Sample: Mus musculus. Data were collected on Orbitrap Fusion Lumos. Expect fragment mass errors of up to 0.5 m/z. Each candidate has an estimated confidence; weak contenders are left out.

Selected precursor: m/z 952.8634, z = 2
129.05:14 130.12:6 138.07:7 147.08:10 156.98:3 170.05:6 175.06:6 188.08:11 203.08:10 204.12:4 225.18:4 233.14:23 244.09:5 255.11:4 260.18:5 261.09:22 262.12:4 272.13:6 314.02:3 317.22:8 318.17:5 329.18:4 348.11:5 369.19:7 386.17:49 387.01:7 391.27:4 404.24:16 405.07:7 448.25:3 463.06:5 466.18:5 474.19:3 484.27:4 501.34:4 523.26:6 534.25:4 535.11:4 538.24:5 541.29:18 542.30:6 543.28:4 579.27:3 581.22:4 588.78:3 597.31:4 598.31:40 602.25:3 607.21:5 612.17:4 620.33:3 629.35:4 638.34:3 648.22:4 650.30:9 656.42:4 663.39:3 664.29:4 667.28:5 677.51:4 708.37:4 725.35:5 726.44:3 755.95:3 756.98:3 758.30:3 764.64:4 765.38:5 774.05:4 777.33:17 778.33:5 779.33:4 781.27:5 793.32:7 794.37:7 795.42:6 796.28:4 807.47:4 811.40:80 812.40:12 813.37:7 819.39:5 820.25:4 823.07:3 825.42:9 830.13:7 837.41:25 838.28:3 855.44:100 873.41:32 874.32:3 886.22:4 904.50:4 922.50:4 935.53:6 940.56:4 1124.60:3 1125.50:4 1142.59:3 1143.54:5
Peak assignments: y1+ at 147.08; y2+ at 260.18; y3+ at 317.22; y4+ at 404.24; y5+ at 541.29; y6+ at 656.42; b2+ at 261.09; b3+ at 348.11; b4+ at 463.06; y1-H2O+ at 129.05; y4-H2O+ at 386.17; y5-H2O+ at 523.26; y7-H2O+ at 725.35; y9-H2O+ at 940.56; y11-H2O+ at 1142.59; y11-NH3+ at 1143.54; b5-H2O+ at 612.17; a2+ at 233.14; y4-H2O+ isotope at 387.01; y5+ isotope at 542.30
Matches: {"MESDS(+79.97)DSDKSSDHSGLK": 0.35, "MESDSDSDKSS(+79.97)DHSGLK": 0.25, "MESDSDS(+79.97)DKSSDHSGLK": 0.25, "MESDSDSDKS(+79.97)SDHSGLK": 0.15}
Source protein: Hepatoma-derived growth factor-related protein 2 (Hdgfl2, Q3UMU9) | Protein positions: 140-156 | Protein's organism: Mus musculus | Precursor neutral mass: 1903.712 Da